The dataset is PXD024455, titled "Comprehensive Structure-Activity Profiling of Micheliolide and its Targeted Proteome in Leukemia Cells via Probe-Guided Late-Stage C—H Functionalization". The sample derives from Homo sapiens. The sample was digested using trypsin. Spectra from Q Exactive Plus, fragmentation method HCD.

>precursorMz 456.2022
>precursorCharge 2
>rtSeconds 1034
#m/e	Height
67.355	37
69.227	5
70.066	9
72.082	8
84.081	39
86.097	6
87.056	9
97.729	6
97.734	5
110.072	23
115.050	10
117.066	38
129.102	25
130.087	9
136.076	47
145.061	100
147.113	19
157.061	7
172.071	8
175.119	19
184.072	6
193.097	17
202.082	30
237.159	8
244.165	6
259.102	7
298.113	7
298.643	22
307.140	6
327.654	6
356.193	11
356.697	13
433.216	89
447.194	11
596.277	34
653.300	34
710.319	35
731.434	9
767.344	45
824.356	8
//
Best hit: SGGGGYGNSR
Est. probability: 0.99
Modifications: none; Theoretical neutral mass: 910.3893 Da; Precursor error: +0.6 ppm; Matched intensity: 67%; Bonds covered: 7 of 9; Protein match: ATP-dependent RNA helicase DDX3Y (DDX3Y, O15523); Order not fixed by the main ion series: G7-S9
Identified fragments: [(175.12, "y(1)"), (433.22, "y(4)"), (596.28, "y(5)"), (298.64, "y(5)^2"), (653.30, "y(6)"), (710.32, "y(7)"), (767.34, "y(8)"), (824.36, "y(9)"), (145.06, "b(2)"), (202.08, "b(3)"), (259.10, "b(4)"), (184.07, "b(3)-18"), (298.11, "b(5)-18"), (117.07, "a(2)"), (447.19, "prec-18^2"), (115.05, "int. GG"), (172.07, "int. GN"), (87.06, "imm(N)"), (136.08, "imm(Y)")]